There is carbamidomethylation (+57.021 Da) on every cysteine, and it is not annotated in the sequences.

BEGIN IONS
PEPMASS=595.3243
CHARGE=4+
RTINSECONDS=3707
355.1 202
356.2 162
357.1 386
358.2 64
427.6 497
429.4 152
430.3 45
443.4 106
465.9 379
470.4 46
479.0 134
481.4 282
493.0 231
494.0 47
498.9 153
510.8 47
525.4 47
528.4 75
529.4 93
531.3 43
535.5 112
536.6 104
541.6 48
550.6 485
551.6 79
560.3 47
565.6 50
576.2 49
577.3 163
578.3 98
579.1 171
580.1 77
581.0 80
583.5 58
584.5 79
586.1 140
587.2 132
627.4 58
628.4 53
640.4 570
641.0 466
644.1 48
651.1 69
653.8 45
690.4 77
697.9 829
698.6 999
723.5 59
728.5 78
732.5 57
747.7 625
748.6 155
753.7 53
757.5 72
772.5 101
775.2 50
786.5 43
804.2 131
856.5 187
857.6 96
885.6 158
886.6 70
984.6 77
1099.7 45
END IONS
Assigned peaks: 535.5 = y10++, 640.4 = y12++ +PL, 427.6 = y12+++, 697.9 = y13++ +D, 465.9 = y13+++, 747.7 = y14++ +V, 498.9 = y14+++, 804.2 = y15++ +L, 579.1 = y16+++ +Q, 529.4 = b5, 772.5 = b7 +DQ, 885.6 = b8 +L, 443.4 = b8++, 984.6 = b9 +V, 493.0 = b9++, 1099.7 = b10 +D, 550.6 = b10++, 732.5 = b14++, 627.4 = b6-NH3, 886.6 = b8 iso1
Possible identities:
- KMGLVDQLVDPLGPGIKSPEER 90%
PTMs: none
Monoisotopic mass: 2377.2675 Da
Precursor mass error: +0.2 ppm
Protein match: Trifunctional enzyme subunit alpha, mitochondrial (Hadha, Q64428)
Residues: 214-235
Protein's organism: Rattus norvegicus
Precursor neutral mass: 2377.268 Da
Residues the ladder does not order: K1-V5, P11-L12, G13-P14, G15-R22

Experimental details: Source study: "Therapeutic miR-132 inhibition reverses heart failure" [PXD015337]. The specimen is from Rattus norvegicus. Recorded for this sample: material: neonatal rat cardiomyocytes, membrane protein fraction. Enzyme: trypsin. The mass spectrometer was Orbitrap Fusion Lumos. Fragments were measured at unit resolution, so match them within 0.5 m/z.